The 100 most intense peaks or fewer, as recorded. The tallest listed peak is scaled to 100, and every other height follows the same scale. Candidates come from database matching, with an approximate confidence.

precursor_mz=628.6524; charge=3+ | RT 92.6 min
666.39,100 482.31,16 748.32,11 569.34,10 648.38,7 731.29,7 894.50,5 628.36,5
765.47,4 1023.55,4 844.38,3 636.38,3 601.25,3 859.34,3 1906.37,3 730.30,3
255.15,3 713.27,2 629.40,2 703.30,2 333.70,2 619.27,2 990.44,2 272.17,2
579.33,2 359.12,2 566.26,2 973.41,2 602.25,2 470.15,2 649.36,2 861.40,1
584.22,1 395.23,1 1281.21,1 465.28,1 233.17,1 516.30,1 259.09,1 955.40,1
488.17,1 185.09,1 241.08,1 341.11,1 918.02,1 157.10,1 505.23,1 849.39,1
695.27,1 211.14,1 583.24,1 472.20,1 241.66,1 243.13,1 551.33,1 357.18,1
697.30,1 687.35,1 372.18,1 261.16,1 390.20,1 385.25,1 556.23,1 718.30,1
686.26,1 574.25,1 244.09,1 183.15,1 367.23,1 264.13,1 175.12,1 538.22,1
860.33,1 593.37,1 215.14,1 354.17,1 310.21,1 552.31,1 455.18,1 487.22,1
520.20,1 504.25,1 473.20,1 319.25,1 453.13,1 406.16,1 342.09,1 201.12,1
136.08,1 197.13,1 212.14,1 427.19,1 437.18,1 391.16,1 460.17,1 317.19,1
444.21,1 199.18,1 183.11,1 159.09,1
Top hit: FLEDNELEEVPSPLPR
Match probability: 99%
Also possible: n/a
Elemental formula: C84H130N20O29; Theoretical neutral mass: 1882.9313 Da; Error: +2.2 ppm; Share of listed intensity explained: 79%; Bond coverage: 14 of 15; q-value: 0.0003; Observed mass: 1882.935 Da
What each peak is:
y6 666.39
y4 482.31
b6 748.32
y5 569.34
y6-H2O 648.38
b6-NH3 731.29
y8 894.50
y7 765.47
y9 1023.55
b7-NH3 844.38
y2-NH3 255.15
y6^2 333.70
b5 619.27
b8 990.44
y2 272.17
EDN internal 359.12
b8-NH3 973.41
y6-NH3 649.36
b7 861.40
PSPL internal 395.23
y4-NH3 465.28
a2 233.17
EE internal 259.09
EDNE internal 488.17
PS internal 185.09
EE-H2O internal 241.08
EDN-H2O internal 341.11
PS-CO internal 157.10
b4 505.23
PL internal 211.14
LEDN internal 472.20
y4^2 241.66
LE internal 243.13
y5-H2O 551.33
NEL internal 357.18
ELE internal 372.18
b2 261.16
b3 390.20
y3 385.25
NE internal 244.09
PL-CO internal 183.15
y1 175.12
LE-CO internal 215.14
ELE-H2O internal 354.17
y5-NH3 552.31
b4-H2O 487.22
LEDN internal M+1 473.20
VP internal 197.13

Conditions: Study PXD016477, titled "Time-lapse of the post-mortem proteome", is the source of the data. Derived from Mus musculus. Sample conditions: strain: CBB6F1; material: mandible (dentary); genotype: wild type; treatment: post-mortem at 21 °C; time: 24 h post-mortem. Protein digestion was performed with trypsin. Recorded on Q Exactive.